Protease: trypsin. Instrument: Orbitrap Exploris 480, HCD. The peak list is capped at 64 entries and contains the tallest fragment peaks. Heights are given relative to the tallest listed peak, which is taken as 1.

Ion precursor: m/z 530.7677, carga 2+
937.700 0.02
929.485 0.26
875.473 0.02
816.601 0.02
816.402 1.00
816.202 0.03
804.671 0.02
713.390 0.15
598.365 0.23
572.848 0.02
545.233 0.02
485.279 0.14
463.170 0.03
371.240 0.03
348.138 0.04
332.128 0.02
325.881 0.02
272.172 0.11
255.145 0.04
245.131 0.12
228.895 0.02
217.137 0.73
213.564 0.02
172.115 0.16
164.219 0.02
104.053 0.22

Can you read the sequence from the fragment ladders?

Precursor at m/z 530.7677 and 2+, hence neutral mass 1059.521 Da.

Reading the y ions from the C-terminus, with water plus a proton (19.018) as the start:
y2 272.172: +253.154 = maybe P + R; order not shown
y3 371.240: +99.068 = V
y4 485.279: +114.039 = N
y5 598.365: +113.086 = L/I
y6 713.390: +115.025 = D
y7 816.402: +103.012 = C
y8 929.485: +113.083 = L/I
From the final y ion to the whole peptide (MH+): 131.04 = M

Starting from a proton (1.007), the b series reads from the N-terminus:
b2 245.131: +244.124 = maybe F + P, or L/I + M; order not shown
b3 348.138: +103.007 = C
b4 463.170: +115.032 = D

These singly charged ions give only part of the sequence: MLCDLNV{253.154}. Mass does not tell L from I, so L stands for either.

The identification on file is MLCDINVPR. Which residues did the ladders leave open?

253.154 Da is PR, whose residues add up to 253.154.
Peptide mass: 1059.521 Da (calculated).

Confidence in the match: high, 99%
Peak annotations: y2 at 272.172, y3 at 371.240, y4 at 485.279, y5 at 598.365, y6 at 713.390, y7 at 816.402, y8 at 929.485, b2 at 245.131, b3 at 348.138, b4 at 463.170, y2-NH3 at 255.145, a2 at 217.137, internal-LCD at 332.128, imm. M at 104.053